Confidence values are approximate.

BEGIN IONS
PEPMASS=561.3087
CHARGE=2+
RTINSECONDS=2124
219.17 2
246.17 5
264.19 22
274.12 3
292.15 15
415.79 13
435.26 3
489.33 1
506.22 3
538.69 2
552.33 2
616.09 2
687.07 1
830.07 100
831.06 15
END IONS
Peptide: KYPNLM[+15.9949]ALR
Match confidence: fairly high
PTMs: oxidation on M6; Molecular formula: C50H84N14O13S; Error: -3.1 ppm; Share of listed intensity explained: 92%; Bonds covered: 2 of 8; Source protein: Zinc finger protein 646 (ZNF646, O15015); Location: 500-508; Neutral mass: 1120.603 Da; Order not shown by the fragments: K1-Y2, P3-L5, M6-R9
Fragment ions: 264.19 = a(2), 274.12 = b(2)-H2O, 292.15 = b(2), 415.79 = y(7)++, 506.22 = y(4), 552.33 = prec-H2O++, 616.09 = b(5), 830.07 = y(7), 831.06 = y(7) 13C

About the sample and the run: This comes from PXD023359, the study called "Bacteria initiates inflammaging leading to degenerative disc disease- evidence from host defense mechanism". Species sampled: Homo sapiens. Digestion: trypsin. Mass spectrometer: LTQ Orbitrap Velos. Fragmentation method: CID. Fragment m/z values are accurate only to about 0.5.